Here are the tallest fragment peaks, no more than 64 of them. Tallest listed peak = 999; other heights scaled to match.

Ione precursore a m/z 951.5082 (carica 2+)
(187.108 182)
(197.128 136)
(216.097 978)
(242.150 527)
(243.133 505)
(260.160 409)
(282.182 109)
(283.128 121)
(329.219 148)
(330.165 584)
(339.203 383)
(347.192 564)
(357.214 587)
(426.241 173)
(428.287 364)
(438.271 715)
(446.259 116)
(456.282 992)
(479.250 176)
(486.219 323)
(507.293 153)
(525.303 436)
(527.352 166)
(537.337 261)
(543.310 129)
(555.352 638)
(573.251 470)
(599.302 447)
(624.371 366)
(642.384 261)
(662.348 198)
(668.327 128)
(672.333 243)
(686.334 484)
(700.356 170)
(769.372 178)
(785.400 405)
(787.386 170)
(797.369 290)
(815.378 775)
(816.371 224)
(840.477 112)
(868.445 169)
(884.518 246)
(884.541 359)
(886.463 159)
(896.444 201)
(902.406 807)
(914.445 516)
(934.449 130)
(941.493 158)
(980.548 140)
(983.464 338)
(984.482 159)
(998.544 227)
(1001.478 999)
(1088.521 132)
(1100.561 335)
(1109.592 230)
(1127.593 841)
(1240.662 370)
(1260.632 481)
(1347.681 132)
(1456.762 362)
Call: VSLGVVSPTSAEITDVSQL
Probability correct: 99%
Other candidates: none found
Elemental formula: C82H140N20O31; Precursor error: +1.3 ppm; Matched intensity: 58%; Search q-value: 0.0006
Peak labels:
187.11: b2
216.10: SQ internal
242.15: y2-H2O
243.13: y2-NH3
260.16: y2
282.18: b3-H2O
329.22: a4
330.17: y3-NH3
339.20: b4-H2O
347.19: y3
357.21: b4
428.29: a5
438.27: b5-H2O
446.26: y4
456.28: b5
486.22: PTSAE internal
527.35: a6
537.34: b6-H2O
555.35: b6
599.30: PTSAEI internal
624.37: b7-H2O
642.38: b7
662.35: y6
840.48: b9
886.46: y8-H2O
980.55: b11-H2O
998.54: b11
1109.59: b12-H2O
1127.59: b12
1240.66: b13
1260.63: y12
1347.68: y13
1456.76: b15

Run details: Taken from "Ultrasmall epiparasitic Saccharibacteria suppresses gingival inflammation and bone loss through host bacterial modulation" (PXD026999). Sample species: Schaalia odontolytica. Sample conditions: material: cell wall; medium: brain heart infusion (BHI) broth; time: 24 h growth; extract: mutanolysin-released cell wall proteins. The proteins were cleaved with trypsin. These spectra were measured on Orbitrap Fusion.